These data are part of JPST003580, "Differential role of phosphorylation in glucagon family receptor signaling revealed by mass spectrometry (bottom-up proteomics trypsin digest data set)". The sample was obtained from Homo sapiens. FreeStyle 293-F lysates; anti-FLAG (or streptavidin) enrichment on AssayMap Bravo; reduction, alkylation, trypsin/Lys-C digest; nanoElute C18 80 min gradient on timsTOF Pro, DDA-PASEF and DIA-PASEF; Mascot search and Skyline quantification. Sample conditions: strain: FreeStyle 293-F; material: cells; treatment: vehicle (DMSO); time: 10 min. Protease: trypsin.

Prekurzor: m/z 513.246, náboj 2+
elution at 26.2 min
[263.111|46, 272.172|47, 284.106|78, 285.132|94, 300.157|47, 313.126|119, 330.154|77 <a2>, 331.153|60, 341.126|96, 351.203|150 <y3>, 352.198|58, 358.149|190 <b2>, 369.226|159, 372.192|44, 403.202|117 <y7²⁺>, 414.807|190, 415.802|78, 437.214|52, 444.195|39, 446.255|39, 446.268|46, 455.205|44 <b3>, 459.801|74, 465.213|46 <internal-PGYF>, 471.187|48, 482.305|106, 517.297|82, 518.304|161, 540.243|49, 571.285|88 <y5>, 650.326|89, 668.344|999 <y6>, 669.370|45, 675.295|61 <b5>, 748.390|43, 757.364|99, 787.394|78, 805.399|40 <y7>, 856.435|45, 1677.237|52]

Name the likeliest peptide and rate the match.
1. (+57.02)-YHPGYFGK | probable

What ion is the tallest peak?
That peak, m/z 668.344, is y6: the last 6 residues (PGYFGK), charge 1+.